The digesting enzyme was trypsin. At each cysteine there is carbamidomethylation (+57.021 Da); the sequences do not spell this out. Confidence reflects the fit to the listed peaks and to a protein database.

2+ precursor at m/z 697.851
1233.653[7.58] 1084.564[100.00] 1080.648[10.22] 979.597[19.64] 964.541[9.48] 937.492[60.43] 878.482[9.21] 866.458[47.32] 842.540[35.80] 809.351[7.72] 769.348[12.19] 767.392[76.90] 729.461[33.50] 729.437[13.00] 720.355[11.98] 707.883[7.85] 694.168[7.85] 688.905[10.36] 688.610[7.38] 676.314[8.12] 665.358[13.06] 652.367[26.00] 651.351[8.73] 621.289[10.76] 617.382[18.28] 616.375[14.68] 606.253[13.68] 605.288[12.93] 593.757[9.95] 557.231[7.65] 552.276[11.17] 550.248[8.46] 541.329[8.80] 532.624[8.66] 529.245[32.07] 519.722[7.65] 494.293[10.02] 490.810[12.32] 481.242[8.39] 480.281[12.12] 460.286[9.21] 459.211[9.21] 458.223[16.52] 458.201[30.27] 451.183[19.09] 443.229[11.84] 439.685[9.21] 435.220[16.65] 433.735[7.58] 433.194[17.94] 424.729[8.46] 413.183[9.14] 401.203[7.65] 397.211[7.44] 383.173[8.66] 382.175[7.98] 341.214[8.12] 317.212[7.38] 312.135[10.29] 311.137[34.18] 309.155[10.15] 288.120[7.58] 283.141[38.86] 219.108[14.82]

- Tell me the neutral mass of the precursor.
  Take the m/z, subtract 1.00728, multiply what remains by 2, and you get 1393.687 Da.

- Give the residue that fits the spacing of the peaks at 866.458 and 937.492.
  Spacing 71.034 -> alanine (A), residue mass 71.037.

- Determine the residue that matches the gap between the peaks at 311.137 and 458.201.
  That is a gap of 147.064, so it matches phenylalanine (F) (residue mass 147.068).

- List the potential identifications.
  YFFAVDTAYVAK 0.99

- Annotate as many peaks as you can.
  283.14 is a2+; 288.12 is internal DTA; 311.14 is b2+; 424.73 is y8-H2O++; 433.74 is y8++; 435.22 is internal TAYV; 451.18 is internal DTAY; 458.20 is b3+; 480.28 is y4+; 529.25 is b4+; 652.37 is y6+; 767.39 is y7+; 866.46 is y8+; 937.49 is y9+; 1084.56 is y10+